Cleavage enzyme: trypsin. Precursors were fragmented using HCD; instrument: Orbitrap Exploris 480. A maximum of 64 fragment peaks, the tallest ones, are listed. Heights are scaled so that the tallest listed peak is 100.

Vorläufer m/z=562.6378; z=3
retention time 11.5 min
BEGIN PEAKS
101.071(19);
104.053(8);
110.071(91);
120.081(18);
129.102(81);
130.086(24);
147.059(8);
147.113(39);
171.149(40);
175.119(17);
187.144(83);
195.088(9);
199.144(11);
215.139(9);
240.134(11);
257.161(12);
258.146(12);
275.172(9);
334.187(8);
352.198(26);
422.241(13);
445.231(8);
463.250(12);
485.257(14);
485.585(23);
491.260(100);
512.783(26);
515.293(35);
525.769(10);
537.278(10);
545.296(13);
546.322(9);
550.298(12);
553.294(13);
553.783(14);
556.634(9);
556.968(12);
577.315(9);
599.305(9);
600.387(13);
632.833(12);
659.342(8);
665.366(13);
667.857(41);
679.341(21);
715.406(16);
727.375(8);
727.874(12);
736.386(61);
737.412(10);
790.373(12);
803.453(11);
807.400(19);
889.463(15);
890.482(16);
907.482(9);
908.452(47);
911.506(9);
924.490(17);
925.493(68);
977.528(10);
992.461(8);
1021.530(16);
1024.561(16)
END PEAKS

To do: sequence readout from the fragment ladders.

The precursor appears at m/z 562.6378 with charge 3+; its neutral mass is 1684.892 Da.

y ladder (C-terminus first), start = water + proton (19.018):
y1 147.113: +128.095 = K
y2 275.172: +128.059 = Q
y3 422.241: +147.069 = F
y4 550.298: +128.057 = Q
y5 679.341: +129.043 = E
y6 807.400: +128.059 = Q
y7 908.452: +101.052 = T
y8 1021.530: +113.078 = L/I
Last y ion to whole peptide (MH+): 664.37 = an unread stretch

b-ion ladder, read starting at the N-terminus, from a single proton (1.007):
b2 215.139: +214.132 = tentatively L/I + T, order unknown
b3 352.198: +137.059 = H
b5 537.278: +185.080 = tentatively A + N, or G + Q, order unknown
b6 665.366: +128.088 = K

Partial sequence: [214.132]H[185.080]KLTQEQFQK. Leu and Ile weigh the same, so both are written L.

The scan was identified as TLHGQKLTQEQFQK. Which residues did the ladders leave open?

214.132 Da is TL, whose residues add up to 214.132.
185.080 Da is GQ, whose residues add up to 185.080.
Calculated mass 1684.890 Da; observed 1684.892 Da.

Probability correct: 0.99
Peaks accounted for: 101.07 (imm(Q)); 110.07 (imm(H)); 120.08 (imm(F)); 129.10 (y1-H2O); 130.09 (y1-NH3); 147.11 (y1); 187.14 (a2); 195.09 (HG internal); 215.14 (b2); 257.16 (y2-H2O); 258.15 (y2-NH3); 275.17 (y2); 334.19 (b3-H2O); 352.20 (b3); 422.24 (y3); 491.26 (y12 3+); 537.28 (b5); 550.30 (y4); 556.63 (p-H2O 3+); 556.97 (p-H2O 3+ M+1); 632.83 (b11 2+); 659.34 (y11-NH3 2+); 665.37 (b6); 667.86 (y11 2+); 679.34 (y5); 727.38 (y12-H2O 2+); 727.87 (y12-NH3 2+); 736.39 (y12 2+); 790.37 (y6-NH3); 807.40 (y6); 908.45 (y7); 1021.53 (y8)